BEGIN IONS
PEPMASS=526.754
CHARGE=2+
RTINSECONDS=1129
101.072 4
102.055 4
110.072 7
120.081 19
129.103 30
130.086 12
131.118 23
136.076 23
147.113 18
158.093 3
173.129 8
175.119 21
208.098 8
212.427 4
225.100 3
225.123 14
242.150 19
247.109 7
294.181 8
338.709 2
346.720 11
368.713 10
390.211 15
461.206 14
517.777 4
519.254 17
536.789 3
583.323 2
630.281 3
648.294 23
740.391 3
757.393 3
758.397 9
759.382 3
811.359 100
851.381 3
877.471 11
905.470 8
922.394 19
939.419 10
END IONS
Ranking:
1. IQYEESQR, 0.99
Modifications: none
Backbone bonds with an ion: 6 of 7
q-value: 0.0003
Protein's organism: Clostridioides difficile
Measured neutral mass: 1051.493 Da
Stretches of unproven order: S6-Q7
Fragment ions:
mz,ion
811.359,y6
648.294,y5
136.076,Imm-Y
175.119,y1
242.150,b2
922.394,y7-NH3
519.254,y4
390.211,y3
461.206,y7-H2O(2+)
225.123,b2-NH3
939.419,y7
102.055,Imm-E
101.072,Imm-Q
630.281,y5-H2O
158.093,y1-NH3

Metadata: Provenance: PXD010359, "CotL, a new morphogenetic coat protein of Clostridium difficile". The specimen is from Clostridioides difficile 630. The sample: strain: 630; material: spores; extract: total spore proteins, urea 8 M. Proteolysis was carried out with trypsin. Acquisition: HCD on Q Exactive HF.